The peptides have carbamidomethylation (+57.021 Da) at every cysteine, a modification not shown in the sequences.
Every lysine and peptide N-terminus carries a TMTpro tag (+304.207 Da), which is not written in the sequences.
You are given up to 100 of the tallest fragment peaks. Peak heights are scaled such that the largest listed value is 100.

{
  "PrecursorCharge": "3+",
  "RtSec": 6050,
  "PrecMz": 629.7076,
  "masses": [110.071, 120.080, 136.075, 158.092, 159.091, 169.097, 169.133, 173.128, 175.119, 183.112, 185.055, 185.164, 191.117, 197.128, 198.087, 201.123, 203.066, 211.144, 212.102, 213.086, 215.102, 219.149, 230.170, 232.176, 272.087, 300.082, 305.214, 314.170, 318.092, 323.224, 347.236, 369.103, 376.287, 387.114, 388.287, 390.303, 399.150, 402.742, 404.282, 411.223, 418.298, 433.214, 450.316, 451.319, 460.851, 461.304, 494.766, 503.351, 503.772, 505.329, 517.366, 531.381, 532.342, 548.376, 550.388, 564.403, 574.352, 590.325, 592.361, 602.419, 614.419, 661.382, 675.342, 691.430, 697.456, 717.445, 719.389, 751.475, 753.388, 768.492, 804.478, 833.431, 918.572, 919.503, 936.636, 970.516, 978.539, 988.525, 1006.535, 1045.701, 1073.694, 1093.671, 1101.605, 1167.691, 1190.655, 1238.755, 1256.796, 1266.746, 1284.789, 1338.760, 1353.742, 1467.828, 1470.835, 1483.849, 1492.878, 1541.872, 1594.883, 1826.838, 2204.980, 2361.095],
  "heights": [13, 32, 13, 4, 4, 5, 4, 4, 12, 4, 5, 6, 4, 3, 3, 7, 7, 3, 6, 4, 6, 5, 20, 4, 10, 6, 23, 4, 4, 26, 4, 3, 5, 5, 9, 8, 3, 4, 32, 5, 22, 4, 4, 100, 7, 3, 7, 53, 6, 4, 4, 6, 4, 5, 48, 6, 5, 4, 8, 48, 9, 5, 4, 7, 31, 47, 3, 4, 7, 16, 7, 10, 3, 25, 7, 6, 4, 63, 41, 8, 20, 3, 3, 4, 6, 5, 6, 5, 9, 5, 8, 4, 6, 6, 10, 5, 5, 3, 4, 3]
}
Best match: VVVDSDSLAFVK (firm)
Modified residues: only the fixed ones | Formula: C74[13C]14H145N15[15N]4O25 | Monoisotopic mass: 1886.1010 Da | Explained intensity: 57% | Bonds covered: 11 of 11 | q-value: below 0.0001 | Organism: Mus musculus | Observed mass: 1886.101 Da
Annotation: 120.080 imm F, 173.128 internal-SL-CO, 183.112 internal-SL-H2O, 185.055 internal-DS-H2O, 201.123 internal-SL, 203.066 internal-DS, 215.102 internal-VD, 300.082 internal-DSD-H2O, 305.214 intact tag, 314.170 internal-VVD, 318.092 internal-DSD, 376.287 a1, 404.282 b1, 451.319 y1, 503.351 b2, 550.388 y2, 602.419 b3, 697.456 y3, 717.445 b4, 768.492 y4, 804.478 b5, 919.503 b6, 978.539 a7, 988.525 b7-H2O, 1006.535 b7, 1101.605 b8-H2O, 1190.655 b9

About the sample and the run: Organism(s): Mus musculus. Conditions of this sample: material: chondrocytes; extract: total protein (unenriched); fraction: 09. Digestion enzyme: trypsin. The mass spectrometer was Orbitrap Fusion Lumos.